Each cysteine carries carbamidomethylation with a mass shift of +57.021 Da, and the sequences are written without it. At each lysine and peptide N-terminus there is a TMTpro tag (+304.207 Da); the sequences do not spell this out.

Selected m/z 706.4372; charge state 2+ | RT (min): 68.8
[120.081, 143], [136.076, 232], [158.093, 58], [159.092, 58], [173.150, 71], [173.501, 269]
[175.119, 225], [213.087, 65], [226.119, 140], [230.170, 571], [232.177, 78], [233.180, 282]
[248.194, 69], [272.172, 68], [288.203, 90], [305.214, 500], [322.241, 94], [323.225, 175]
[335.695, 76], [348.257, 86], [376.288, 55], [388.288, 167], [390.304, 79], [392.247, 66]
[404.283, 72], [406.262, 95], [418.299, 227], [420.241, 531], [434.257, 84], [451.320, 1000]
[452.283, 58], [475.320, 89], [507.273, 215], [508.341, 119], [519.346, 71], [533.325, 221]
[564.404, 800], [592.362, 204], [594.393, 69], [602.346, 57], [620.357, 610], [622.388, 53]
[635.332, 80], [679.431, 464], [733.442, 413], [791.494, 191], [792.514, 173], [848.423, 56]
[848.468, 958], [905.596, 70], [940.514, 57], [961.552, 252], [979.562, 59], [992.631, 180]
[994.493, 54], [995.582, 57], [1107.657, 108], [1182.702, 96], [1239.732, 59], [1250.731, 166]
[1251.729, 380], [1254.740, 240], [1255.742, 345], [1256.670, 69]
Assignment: DSILDIK
Confidence: 35%
Close rivals: DSLIDLK, 30%; DSLLDIK, 30%
Mass alone cannot separate the I and L versions.
Matched peaks, assuming the first:
305.21 → intact tag
392.25 → a1
420.24 → b1
451.32 → y1
507.27 → b2
564.40 → y2
592.36 → a3
602.35 → b3-H2O
620.36 → b3
679.43 → y3
733.44 → b4
792.51 → y4
848.47 → b5
905.60 → y5
961.55 → b6
992.63 → y6

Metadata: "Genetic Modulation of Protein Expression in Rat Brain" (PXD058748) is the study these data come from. Organism: Rattus norvegicus. Experimental condition: material: whole brain. Protein digestion was performed with trypsin. How were the spectra acquired? On Orbitrap Fusion, using HCD.